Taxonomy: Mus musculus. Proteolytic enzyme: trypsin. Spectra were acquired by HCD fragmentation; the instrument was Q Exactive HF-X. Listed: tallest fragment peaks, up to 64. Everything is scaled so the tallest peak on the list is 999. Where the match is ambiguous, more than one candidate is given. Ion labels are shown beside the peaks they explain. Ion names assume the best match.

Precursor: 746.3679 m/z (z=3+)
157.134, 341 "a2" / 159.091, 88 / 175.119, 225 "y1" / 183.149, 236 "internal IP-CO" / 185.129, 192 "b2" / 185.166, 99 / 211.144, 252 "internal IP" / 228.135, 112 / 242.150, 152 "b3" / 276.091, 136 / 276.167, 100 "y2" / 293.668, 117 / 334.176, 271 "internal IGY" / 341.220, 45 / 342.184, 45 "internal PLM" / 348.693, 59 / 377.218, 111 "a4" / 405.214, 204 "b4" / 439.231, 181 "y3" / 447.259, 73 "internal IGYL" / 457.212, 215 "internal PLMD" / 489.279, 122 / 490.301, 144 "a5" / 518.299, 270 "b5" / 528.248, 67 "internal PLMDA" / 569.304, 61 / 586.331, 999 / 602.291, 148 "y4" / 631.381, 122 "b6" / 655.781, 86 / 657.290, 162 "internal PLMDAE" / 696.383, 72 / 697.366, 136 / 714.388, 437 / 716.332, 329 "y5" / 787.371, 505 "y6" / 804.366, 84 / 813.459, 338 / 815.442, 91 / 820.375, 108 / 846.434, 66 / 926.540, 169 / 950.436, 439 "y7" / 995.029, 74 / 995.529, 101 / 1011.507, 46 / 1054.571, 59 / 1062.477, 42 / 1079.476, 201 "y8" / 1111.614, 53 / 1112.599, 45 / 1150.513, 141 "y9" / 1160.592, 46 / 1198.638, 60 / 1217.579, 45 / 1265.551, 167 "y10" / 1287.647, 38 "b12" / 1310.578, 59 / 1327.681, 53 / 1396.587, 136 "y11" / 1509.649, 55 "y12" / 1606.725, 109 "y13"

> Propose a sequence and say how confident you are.
AIGYLIPLMDAEYANYYTR
Estimated confidence: 0.99

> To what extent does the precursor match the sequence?
The computed m/z is 746.3698; the error is therefore -2.5 ppm.

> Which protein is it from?
Splicing factor 3B subunit 1 (Sf3b1, Q99NB9), residues 749 to 767.

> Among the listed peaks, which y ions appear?
y1, y2, y3, y4, y5, y6, y7, y8, y9, y10, y11, y12 and y13.

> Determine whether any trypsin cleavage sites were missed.
None.